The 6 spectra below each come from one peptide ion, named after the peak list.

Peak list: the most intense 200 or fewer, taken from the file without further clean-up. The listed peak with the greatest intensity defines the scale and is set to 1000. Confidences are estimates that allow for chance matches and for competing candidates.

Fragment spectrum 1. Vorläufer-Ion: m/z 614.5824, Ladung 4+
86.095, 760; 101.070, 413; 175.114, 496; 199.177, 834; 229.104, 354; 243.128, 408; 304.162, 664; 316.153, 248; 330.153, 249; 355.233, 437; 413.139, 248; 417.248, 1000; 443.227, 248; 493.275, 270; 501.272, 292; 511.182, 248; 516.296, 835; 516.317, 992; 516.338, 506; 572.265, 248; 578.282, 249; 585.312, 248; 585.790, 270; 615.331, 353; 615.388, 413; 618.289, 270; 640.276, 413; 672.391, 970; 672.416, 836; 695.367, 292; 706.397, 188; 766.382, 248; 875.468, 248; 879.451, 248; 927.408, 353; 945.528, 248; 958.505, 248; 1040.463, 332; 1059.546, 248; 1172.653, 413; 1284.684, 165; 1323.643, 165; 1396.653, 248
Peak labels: 304.162 is y2, 417.248 is y3, 516.317 is y4, 672.416 is y6, 1172.653 is y11, 355.233 is b3, 585.790 is b10++, 501.272 is b4-NH3, 199.177 is a2, 493.275 is internal LEHL, 86.095 is immonium L/I, 101.070 is immonium Q
Putative peptide: LLQYSDALEHLLTTGQGVVLER - 0.90
PTMs: none
Matched intensity: 41%
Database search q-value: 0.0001

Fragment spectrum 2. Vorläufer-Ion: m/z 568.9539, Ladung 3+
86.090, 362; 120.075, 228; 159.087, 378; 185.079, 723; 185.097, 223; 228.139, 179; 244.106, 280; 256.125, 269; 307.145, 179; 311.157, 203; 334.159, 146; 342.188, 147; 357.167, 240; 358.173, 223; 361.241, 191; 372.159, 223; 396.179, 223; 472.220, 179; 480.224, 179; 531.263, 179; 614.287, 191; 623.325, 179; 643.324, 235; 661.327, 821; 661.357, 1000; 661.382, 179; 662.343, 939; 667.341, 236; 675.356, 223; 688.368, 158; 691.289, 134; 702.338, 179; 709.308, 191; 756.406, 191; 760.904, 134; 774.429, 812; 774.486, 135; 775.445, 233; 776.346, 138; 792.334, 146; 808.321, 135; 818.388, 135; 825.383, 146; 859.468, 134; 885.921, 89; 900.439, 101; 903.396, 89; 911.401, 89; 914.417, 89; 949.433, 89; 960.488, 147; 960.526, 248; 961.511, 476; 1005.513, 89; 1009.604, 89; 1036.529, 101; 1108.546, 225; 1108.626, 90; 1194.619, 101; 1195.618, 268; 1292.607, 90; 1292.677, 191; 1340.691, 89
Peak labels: 361.241 is y3, 661.357 is y6, 774.429 is y7, 960.526 is y8, 1194.619 is y10, 760.904 is y14++, 256.125 is b3, 228.139 is a3
Putative peptide: (+42.01)-AAATGPSFWLGNETLK - 0.90
PTMs: acetylation on the N-terminus
Matched intensity: 20%
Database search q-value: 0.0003

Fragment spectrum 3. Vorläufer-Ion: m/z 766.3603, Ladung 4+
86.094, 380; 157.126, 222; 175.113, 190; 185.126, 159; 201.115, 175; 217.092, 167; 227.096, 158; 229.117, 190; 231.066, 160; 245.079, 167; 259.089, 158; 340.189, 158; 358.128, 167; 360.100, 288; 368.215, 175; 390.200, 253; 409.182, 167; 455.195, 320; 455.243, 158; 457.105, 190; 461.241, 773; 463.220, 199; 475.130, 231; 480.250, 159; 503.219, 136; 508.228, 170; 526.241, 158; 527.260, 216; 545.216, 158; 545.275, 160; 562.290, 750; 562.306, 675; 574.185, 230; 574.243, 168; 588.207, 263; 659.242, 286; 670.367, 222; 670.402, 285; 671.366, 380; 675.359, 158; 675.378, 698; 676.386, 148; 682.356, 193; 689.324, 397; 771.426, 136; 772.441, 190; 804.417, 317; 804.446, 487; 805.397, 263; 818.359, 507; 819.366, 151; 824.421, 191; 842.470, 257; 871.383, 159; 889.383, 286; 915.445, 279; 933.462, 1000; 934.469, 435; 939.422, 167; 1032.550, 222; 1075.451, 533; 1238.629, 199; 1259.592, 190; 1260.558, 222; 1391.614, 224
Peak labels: 390.200 is y3, 461.241 is y4, 562.290 is y5, 675.378 is y6, 804.417 is y7, 933.462 is y8, 1032.550 is y9, 1391.614 is y12, 185.126 is b2, 1259.592 is b12, 545.275 is y5-NH3, 915.445 is y8-H2O, 360.100 is internal DDE, 463.220 is internal LDAY, 475.130 is internal DDED, 86.094 is immonium L/I, 676.386 is y6 isotope, 934.469 is y8 isotope
Putative peptide: AIPELDAYEAEGLALDDEDVEELTASQR - 0.90
PTMs: none
Matched intensity: 38%
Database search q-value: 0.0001

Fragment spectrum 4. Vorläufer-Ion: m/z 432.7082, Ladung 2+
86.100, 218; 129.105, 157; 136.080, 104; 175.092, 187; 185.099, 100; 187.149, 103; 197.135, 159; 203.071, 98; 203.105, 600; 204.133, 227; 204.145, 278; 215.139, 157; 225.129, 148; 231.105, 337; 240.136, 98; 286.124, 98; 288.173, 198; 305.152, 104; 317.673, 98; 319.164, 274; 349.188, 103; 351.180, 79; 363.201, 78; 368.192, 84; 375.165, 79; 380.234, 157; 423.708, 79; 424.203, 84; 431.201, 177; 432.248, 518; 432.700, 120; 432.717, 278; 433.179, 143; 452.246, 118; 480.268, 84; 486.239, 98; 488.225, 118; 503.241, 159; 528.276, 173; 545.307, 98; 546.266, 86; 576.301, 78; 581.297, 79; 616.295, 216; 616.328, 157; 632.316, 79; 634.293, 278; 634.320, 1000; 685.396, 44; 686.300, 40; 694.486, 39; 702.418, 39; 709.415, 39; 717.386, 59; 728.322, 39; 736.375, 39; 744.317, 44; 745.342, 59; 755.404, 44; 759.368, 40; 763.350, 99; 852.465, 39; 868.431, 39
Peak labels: 204.133 is y2, 319.164 is y3, 503.241 is y5, 616.328 is y6, 717.386 is y7, 546.266 is b5, 423.708 is precursor-H2O++, 424.203 is precursor-NH3++, 86.100 is immonium L/I
Putative peptide: M(+15.99)TISPDGK - 0.90
PTMs: oxidation on M1
Matched intensity: 15%
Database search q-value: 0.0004

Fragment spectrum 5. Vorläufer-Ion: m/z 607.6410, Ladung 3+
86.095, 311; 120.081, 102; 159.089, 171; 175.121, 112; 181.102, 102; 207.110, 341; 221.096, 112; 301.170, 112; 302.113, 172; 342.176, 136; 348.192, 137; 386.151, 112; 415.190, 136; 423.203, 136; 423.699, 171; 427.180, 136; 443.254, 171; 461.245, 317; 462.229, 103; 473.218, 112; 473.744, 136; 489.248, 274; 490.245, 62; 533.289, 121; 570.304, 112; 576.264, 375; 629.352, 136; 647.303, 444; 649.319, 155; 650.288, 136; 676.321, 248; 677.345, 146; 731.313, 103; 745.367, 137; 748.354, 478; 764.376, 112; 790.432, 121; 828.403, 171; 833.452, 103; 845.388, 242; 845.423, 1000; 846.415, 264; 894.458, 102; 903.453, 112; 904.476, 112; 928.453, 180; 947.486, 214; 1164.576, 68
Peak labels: 175.121 is y1, 461.245 is y4, 576.264 is y5, 647.303 is y6, 748.354 is y7, 845.423 is y8, 423.203 is y8++, 348.192 is b3, 928.453 is y9-H2O, 207.110 is a2, 302.113 is internal WD, 86.095 is immonium L/I, 120.081 is immonium F, 159.089 is immonium W
Putative peptide: SFIWDLITPTADGQTR - 0.90
PTMs: none
Matched intensity: 47%
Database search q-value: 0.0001

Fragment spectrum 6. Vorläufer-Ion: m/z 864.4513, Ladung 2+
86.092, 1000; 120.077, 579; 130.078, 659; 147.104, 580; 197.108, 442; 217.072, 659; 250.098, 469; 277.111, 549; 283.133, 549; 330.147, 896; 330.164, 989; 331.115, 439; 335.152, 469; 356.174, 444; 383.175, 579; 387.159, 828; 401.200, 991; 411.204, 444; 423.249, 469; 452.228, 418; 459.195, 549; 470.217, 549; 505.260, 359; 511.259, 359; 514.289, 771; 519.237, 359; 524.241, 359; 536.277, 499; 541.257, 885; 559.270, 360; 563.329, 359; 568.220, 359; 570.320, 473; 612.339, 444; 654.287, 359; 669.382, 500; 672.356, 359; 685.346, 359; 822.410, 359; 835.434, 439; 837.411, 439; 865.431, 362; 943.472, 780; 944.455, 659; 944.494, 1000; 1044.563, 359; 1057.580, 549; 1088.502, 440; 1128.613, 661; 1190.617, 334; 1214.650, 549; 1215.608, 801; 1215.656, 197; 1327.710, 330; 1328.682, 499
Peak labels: 570.320 is y4, 943.472 is y8, 1327.710 is y12, 330.164 is b3, 401.200 is b4, 514.289 is b5, 672.356 is b7
Putative peptide: SELALSALGGC(+57.02)VFYLK - 0.90
PTMs: carbamidomethylation on C11
Matched intensity: 16%
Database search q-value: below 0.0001

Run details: The analysed material came from Homo sapiens. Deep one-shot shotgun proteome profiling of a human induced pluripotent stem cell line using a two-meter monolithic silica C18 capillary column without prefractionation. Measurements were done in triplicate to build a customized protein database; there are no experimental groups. Enzyme used for proteolysis: trypsin. Mass spectrometer used: TripleTOF 5600.